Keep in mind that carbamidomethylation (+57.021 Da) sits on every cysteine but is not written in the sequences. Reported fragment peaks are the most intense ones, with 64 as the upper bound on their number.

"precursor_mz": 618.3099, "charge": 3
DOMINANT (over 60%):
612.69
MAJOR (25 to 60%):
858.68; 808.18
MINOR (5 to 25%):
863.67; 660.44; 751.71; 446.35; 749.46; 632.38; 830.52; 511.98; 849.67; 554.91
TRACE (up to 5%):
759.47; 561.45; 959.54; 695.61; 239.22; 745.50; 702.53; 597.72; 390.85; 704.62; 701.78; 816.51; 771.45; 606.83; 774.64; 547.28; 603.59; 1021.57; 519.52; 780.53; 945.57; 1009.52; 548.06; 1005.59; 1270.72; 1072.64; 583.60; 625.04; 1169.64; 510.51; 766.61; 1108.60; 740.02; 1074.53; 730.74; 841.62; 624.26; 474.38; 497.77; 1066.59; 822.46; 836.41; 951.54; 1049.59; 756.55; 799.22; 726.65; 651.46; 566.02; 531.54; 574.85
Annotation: 239.22 b2, 446.35 y4, 519.52 b9^2+, 554.91 b10^2+, 561.45 y5, 612.69 prec-H2O^3+, 632.38 y6, 704.62 b13^2+, 745.50 y7, 751.71 y14^2+, 808.18 y15^2+, 816.51 y8, 858.68 y16^2+, 945.57 y9, 1108.60 b10
Best candidate: HTLVGRDEEALADAAER (confidence 99%)
Modified residues: none
Chemical formula: C76H125N25O29
Calculated monoisotopic mass: 1851.9075 Da
Error: +0.2 ppm
Share of listed intensity explained: 60%
Bond coverage: 9 of 16
Measured neutral mass: 1851.908 Da
Residues whose order the peaks leave open: V4-E8, A14-R17

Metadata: Experimental condition: run type: fraction series; organism: Candidatus Nanohaloarchaeum antarcticus with Halorubrum lacusprofundi (enrichment co-culture); material: cells (whole cell protein extract); extract: SDS-PAGE gel slice, in-gel trypsin digest; fraction: gel slice 52-95 kDa. The protease used was trypsin. MS instrument: Orbitrap Fusion Lumos. Fragment masses are of low resolution, good to about 0.5 m/z.